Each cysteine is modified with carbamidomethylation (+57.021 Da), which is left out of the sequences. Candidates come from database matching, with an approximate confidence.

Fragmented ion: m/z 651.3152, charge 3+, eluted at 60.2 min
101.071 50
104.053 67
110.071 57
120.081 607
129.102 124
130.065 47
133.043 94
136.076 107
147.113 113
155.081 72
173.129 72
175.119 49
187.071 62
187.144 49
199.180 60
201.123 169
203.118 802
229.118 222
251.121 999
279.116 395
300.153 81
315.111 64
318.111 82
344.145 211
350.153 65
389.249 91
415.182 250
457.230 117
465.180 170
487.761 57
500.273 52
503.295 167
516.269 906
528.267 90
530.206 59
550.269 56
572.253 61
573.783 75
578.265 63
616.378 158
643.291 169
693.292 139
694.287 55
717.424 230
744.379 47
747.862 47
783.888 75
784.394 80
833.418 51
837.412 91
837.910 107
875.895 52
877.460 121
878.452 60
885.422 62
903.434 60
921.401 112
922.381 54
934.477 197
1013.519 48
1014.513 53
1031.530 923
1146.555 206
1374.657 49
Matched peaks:
| m/z | ion |
|---|---|
| 251.12 | a2 |
| 120.08 | F immonium |
| 279.12 | b2 |
| 415.18 | internal ADID |
| 344.15 | internal DID |
| 465.18 | b4 |
| 693.29 | b6 |
| 457.23 | internal DIDL |
| 921.40 | b8 |
| 133.04 | C(cam) immonium |
| 318.11 | internal MAD |
| 300.15 | internal ADI |
| 104.05 | M immonium |
| 350.15 | b3 |
| 315.11 | internal PGC |
| 578.27 | b5 |
| 550.27 | a5 |
First choice: FMADIDLDPGCTLN(deam)KKI (fairly confident)
Chemical formula: C85H138N20O28S2; Cleavages seen: 6 of 16; Source protein: Threonine--tRNA ligase 1, cytoplasmic (TARS1, P26639); Species: Homo sapiens; Precursor neutral mass: 1950.924 Da

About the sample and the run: This sample is of Homo sapiens origin. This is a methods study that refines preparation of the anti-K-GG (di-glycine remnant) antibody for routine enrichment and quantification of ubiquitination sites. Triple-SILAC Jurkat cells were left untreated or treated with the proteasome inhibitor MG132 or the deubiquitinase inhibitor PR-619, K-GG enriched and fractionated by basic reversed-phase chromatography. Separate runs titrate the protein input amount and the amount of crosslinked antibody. Sample details: extract: K-GG peptide immunoprecipitation; dose: 15 mg protein input. Fragmentation = HCD.